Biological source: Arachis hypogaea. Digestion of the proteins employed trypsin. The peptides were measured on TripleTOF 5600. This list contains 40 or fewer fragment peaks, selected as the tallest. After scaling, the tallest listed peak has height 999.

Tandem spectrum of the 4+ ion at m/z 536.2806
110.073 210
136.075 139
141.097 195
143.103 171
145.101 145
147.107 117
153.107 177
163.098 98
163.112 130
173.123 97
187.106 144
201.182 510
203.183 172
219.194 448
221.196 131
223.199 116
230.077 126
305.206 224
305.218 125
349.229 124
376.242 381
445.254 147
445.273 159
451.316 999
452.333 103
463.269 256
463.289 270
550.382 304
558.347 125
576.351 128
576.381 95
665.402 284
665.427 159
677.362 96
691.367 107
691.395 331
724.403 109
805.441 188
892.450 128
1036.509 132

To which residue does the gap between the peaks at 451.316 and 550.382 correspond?
Observed difference: 99.066. Matching residue: valine (V). Residue mass: 99.068.

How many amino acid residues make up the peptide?
15 residues in total.

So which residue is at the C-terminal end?
Lysine (K).

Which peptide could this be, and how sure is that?
1) [iTRAQ8plex]-ASIDNSGSIDNVDVK[iTRAQ8plex], probability 0.99

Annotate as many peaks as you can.
- 451.316: y1
- 550.382: y2
- 665.402: y3
- 376.242: b1
- 463.289: b2
- 691.395: b4
- 805.441: b5
- 892.450: b6
- 1036.509: b8
- 445.273: b2-H2O
- 558.347: b3-H2O